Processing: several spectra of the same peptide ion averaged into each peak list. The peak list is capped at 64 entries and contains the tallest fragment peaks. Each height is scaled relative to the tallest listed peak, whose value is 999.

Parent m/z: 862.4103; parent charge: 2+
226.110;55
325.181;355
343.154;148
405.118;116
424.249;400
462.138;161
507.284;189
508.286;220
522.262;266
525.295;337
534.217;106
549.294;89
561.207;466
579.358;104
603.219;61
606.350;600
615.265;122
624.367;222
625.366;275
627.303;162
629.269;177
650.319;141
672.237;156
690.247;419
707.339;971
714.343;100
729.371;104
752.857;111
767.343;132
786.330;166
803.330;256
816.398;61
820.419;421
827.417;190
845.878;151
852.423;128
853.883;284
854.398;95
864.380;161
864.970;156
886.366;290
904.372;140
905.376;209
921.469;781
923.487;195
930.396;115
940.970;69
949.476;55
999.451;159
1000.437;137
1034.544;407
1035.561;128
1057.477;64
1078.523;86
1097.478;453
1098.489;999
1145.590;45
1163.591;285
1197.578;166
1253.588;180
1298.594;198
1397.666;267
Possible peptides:
  DSSDGVELTIGQFEAR (confidence 0.99)
Calculated mass: 1722.8061 Da
Cleavages seen: 9 of 15
Order taken from the database: D1-D4, F13-R16
Matched peaks:
ion	m/z
b_4	405.12
b_5	462.14
y_4	522.26
b_6	561.21
y_5	650.32
b_7-H2O	672.24
b_7	690.25
y_6	707.34
y_14-NH3^2+	752.86
b_8	803.33
y_7	820.42
precursor-NH3^2+	853.88
precursor-NH3^2+ M+1	854.40
b_9-H2O	886.37
b_9	904.37
y_8	921.47
b_10-H2O	999.45
y_9	1034.54
y_9 M+1	1035.56
y_10-H2O	1145.59
y_10	1163.59

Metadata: Origin (species): Zea mays. Precursors were fragmented using CID.